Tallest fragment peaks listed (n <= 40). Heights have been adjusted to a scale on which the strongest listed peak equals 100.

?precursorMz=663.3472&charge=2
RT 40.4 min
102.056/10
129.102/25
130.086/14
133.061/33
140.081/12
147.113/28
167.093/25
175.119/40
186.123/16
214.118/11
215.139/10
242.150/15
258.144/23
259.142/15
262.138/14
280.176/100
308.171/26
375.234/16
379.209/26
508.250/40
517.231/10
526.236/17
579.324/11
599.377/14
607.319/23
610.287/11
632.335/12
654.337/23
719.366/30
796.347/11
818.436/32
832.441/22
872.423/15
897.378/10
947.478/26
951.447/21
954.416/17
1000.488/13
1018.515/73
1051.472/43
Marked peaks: y1 +R 175.119 | y3 +VT 375.234 | y5 +QE 632.335 | y6 +S 719.366 | y7 +V 818.436 | y8 +E 947.478 | y9 +A 1018.515 | b2 +(cam)-HI 308.171 | b3 +A 379.209 | b4 +E 508.250 | b5 +V 607.319 | b8 +SQE 951.447 | y2-NH3 259.142 | a1 167.093 | a2 280.176 | a5 579.324 | precursor-H2O++ 654.337 | imm E 102.056
Putative peptide: (cam)-HIAEVSQEVTR
Confidence: low
Could also be: H(cam)IAEVSQEVTR - very low
Neutral mass: 1324.680 Da

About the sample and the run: The sample material stems from Mus musculus. Sample details: genotype: wild type. Proteins were subjected to digestion with trypsin. The mass spectrometer used was Q Exactive Plus, with HCD as the fragmentation method.